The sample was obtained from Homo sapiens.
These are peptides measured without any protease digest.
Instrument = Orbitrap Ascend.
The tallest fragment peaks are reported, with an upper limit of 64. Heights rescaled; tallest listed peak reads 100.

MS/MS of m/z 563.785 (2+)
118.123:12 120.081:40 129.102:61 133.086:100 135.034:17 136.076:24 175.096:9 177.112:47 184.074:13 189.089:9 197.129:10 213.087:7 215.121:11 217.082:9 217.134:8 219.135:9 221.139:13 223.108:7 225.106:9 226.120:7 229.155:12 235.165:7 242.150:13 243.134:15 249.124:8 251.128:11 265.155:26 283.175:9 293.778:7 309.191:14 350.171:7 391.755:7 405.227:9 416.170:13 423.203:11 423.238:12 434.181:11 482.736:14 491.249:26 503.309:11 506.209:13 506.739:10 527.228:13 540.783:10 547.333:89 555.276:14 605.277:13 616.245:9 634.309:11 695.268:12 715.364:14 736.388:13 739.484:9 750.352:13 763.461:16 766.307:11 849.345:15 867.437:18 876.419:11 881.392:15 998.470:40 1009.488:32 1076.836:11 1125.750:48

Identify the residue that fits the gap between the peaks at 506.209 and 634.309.
The residue mass of lysine (K) is 128.095, which matches the gap of 128.100.

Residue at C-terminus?
Valine [V].

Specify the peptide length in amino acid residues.
It has 9 residues.

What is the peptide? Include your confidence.
* KMMDKVEFV - 0.99

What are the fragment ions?
ion	m/z
Imm-F	120.08
y2	265.16
b7-17^2+	423.20
b4	506.21
p-17^2+	555.28
b5	634.31
b6-18	715.36
y6	736.39
y7	867.44
y8	998.47
b8	1009.49